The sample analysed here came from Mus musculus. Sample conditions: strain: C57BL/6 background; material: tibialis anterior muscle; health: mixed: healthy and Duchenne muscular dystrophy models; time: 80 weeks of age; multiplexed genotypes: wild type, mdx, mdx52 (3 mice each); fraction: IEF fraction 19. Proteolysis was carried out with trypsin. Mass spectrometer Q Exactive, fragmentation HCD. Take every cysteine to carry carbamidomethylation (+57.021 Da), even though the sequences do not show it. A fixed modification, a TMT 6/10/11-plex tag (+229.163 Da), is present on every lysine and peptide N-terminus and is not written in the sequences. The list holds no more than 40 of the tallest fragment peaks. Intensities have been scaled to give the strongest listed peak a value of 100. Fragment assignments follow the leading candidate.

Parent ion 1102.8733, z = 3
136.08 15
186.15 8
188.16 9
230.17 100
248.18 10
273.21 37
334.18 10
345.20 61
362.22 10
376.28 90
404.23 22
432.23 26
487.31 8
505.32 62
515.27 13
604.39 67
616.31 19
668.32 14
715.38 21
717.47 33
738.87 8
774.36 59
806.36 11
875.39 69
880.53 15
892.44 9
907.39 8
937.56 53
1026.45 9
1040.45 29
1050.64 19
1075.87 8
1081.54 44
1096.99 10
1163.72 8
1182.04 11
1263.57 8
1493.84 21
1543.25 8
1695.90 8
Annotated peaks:
- Imm-Y, 136.08
- cleaved tag, 230.17
- int(IGY), 334.18
- b1, 345.20
- y1, 376.28
- a2, 404.23
- b2, 432.23
- y2-H2O, 487.31
- y2, 505.32
- b3-CH4SO, 515.27
- y3, 604.39
- b4-CH4SO, 616.31
- b5-CH4SO, 715.38
- y4, 717.47
- b11++, 806.36
- y5, 880.53
- b13++, 907.39
- y6, 937.56
- y7, 1050.64
- precursor-CH4SO+++, 1081.54
- y8, 1163.72
- y12, 1493.84
- y14, 1695.90
Top candidate: DSM(+15.99)TVCW(+3.99)NRPDSDGGSEIIGYIVEK
ID confidence: medium, 75%
Measured neutral mass: 3305.598 Da